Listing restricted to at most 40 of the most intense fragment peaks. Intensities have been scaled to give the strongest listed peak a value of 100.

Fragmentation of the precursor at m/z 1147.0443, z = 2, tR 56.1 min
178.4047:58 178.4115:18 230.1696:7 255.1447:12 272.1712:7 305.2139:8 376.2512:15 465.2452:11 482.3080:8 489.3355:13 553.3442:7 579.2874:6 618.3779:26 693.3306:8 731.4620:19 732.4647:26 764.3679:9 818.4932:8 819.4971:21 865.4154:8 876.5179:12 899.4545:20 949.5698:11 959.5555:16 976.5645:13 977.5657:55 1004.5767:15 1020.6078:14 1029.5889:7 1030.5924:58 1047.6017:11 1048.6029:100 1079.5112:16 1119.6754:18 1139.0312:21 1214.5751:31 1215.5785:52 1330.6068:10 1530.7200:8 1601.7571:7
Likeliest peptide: (+304.21)-C(+57.02)NNATVDWEWC(+57.02)APLPR (0.99)
Mods: a TMTpro tag on the N-terminus, carbamidomethylation on C1 and carbamidomethylation on C11 | Calculated mass: 2292.0740 Da | Precursor mass error: -0.0 ppm | Explained intensity: 19% | Bonds covered: 10 of 15 | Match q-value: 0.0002 | Source protein: Kelch repeat and BTB domain-containing protein 4 (KBTBD4, Q9NVX7) | Position in protein: 317-332 | Taxon: Homo sapiens | Observed mass: 2292.074 Da | Stretches of unproven order: V6-D7, W8-E9, W10-C11, P13-L14, P15-R16
Ion assignments: 255.1447: y2-NH3, 272.1712: y2, 305.2139: intact tag, 465.2452: b1, 482.3080: y4, 553.3442: y5, 579.2874: b2, 693.3306: b3, 764.3679: b4, 865.4154: b5, 899.4545: y7, 1079.5112: b7, 1214.5751: y9

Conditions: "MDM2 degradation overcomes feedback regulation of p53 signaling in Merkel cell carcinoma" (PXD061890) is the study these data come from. The sample is from Homo sapiens. Digestion protease: trypsin. Spectra from Orbitrap Fusion Lumos, fragmentation method HCD.